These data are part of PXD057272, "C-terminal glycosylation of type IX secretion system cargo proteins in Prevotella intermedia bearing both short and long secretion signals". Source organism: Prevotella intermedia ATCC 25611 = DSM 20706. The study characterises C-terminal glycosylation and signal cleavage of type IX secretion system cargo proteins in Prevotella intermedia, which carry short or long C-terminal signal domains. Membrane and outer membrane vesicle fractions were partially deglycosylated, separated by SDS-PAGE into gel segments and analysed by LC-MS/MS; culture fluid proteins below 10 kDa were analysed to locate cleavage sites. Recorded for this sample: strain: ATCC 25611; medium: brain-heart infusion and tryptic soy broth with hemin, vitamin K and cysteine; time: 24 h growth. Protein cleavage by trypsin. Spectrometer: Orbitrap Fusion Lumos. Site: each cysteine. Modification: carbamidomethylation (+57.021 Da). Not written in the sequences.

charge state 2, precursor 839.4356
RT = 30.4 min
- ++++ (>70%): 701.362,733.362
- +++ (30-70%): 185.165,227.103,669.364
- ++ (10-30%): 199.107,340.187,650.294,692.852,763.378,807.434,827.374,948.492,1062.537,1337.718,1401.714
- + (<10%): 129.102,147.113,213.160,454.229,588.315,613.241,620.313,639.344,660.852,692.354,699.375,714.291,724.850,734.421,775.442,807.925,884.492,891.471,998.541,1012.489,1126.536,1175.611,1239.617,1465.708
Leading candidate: VIPELNGKLTGM[Oxidation]SM[Oxidation]R (firm)
Formula: C70H124N20O23S2
Monoisotopic mass: 1676.8590 Da
Bonds covered: 7 of 14
Order not fixed by the main ion series: V1-I2, P3-E4, G7-K8, G11-R15
Peaks accounted for:
a2+	185.17
b2+	213.16
internal IPE	340.19
internal PELN	454.23
y11-CH4SO++	588.32
y5+	613.24
y11++	620.31
internal PELNGK	639.34
y6-CH4SO+	650.29
y13-CH4SO++	701.36
y6+	714.29
y13-NH3++	724.85
y13++	733.36
y7-CH4SO+	763.38
precursor-CH4SO++	807.43
y7+	827.37
y8-CH4SO+	891.47
y9-CH4SO+	948.49
y9+	1012.49
y10-CH4SO+	1062.54
y10+	1126.54
y11-CH4SO+	1175.61
y11+	1239.62
y13-CH4SO+	1401.71
y13+	1465.71